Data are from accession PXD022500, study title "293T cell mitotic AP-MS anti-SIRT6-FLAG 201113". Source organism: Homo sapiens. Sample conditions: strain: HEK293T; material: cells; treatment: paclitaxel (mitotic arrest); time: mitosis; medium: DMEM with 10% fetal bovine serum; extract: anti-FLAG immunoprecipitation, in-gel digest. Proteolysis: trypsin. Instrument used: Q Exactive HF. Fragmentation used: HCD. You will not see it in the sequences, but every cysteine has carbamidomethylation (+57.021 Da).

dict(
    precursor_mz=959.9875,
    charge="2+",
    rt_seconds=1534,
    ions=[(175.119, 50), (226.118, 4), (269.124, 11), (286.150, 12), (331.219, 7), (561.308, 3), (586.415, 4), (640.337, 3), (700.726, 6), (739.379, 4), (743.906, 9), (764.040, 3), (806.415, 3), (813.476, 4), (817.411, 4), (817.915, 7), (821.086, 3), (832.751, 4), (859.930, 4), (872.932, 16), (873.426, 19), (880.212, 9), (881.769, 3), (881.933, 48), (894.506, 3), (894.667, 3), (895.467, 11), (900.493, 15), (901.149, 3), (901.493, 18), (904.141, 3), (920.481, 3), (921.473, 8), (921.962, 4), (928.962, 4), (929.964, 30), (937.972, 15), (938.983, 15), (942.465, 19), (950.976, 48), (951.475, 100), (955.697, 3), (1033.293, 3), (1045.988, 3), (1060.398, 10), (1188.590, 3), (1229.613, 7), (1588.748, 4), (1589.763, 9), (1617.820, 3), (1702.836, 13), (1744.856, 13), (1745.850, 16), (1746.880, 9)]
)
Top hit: ERPQVELTFEETERR (almost certain, 99%)
Calculated monoisotopic mass: 1917.9545 Da; Precursor mass error: +3.1 ppm; Bonds covered: 7 of 14; Protein's organism: Homo sapiens; Measured neutral mass: 1917.960 Da; Residues the ladder does not order: P3-E6, L7-E10, T12-E13
Peak annotations:
| m/z | ion |
|---|---|
| 175.12 | y1 |
| 226.12 | int PQ |
| 269.12 | b2-NH3 |
| 286.15 | b2 |
| 331.22 | y2 |
| 561.31 | y4 |
| 739.38 | b6 |
| 817.41 | y13++ |
| 817.92 | y13++ isotope |
| 872.93 | b14++ |
| 873.43 | b14++ isotope |
| 895.47 | y14++ |
| 950.98 | parent-H2O++ |
| 951.48 | parent-NH3++ |
| 1229.61 | b10 |
| 1588.75 | b13 |
| 1744.86 | b14 |
| 1745.85 | b14 isotope |